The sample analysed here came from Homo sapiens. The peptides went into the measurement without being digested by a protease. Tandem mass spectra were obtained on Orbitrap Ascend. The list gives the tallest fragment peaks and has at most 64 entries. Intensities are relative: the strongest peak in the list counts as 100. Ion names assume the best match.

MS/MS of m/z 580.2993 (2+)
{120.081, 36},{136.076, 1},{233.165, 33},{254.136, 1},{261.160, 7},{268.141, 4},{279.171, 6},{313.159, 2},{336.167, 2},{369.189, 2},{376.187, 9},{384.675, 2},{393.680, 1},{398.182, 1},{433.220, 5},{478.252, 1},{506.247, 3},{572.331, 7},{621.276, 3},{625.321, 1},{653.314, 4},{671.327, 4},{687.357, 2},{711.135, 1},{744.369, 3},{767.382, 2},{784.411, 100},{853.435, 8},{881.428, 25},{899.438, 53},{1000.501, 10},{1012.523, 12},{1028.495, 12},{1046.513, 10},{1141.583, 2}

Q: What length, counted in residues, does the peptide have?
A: 9 residues long.

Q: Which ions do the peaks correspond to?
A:
  784.411 y6
  899.438 y7
  120.081 immonium F
  233.165 a2
  881.428 b7
  1012.523 y8
  1028.495 b8
  1000.501 a8
  376.187 b3
  853.435 a7
  572.331 y4
  261.160 b2
  279.171 y2
  653.314 int. PDRHF
  744.369 b6
  506.247 int. PDRH
  369.189 int. PDR
  767.382 y6-NH3
  687.357 y5

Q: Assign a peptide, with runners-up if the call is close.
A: FLDPDRHFL 99%